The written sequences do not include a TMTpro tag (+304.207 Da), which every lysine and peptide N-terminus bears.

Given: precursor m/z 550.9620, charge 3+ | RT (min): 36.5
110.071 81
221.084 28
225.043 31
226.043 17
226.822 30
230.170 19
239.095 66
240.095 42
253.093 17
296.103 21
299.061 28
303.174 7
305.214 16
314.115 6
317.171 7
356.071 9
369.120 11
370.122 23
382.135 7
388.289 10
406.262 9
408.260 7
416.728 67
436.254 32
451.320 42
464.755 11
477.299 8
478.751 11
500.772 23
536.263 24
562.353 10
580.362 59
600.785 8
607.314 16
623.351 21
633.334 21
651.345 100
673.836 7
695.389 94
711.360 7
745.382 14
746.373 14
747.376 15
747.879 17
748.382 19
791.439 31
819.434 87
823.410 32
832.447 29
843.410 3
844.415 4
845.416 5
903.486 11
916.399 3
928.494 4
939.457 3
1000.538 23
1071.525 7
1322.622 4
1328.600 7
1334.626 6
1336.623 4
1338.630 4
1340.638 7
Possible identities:
* MNTPAHDEK	0.99
Modifications: only the fixed ones
Chemical formula: C58[13C]14H117N15[15N]4O22S
Monoisotopic mass: 1649.8692 Da
Source protein: tRNA-specific adenosine deaminase (tadA, Q6MR63)
Protein positions: 1-9
Organism: Bdellovibrio bacteriovorus
Residues the ladder does not order: N2-T3
Ions assigned: 110.071 -> imm. H | 253.093 -> internal HD | 305.214 -> cleaved tag | 382.135 -> internal HDE | 408.260 -> a1 | 416.728 -> y4^2+ | 436.254 -> b1 | 451.320 -> y1 | 478.751 -> b6^2+ | 500.772 -> y6^2+ | 536.263 -> b7^2+ | 562.353 -> y2-H2O | 580.362 -> y2 | 600.785 -> b8^2+ | 623.351 -> a3 | 633.334 -> b3-H2O | 651.345 -> b3 | 695.389 -> y3 | 791.439 -> a5 | 819.434 -> b5 | 832.447 -> y4 | 903.486 -> y5 | 1000.538 -> y6 | 1071.525 -> b7

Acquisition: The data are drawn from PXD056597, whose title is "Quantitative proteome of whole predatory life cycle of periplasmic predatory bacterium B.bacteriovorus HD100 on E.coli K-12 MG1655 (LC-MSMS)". Sample: Bdellovibrio bacteriovorus HD100. The sample: strain: HD100 and K-12 MG1655; material: cell pellet; genotype: wild type; medium: Ca/HEPES buffer. The proteins had been digested by trypsin. Instrument = Orbitrap Fusion Lumos.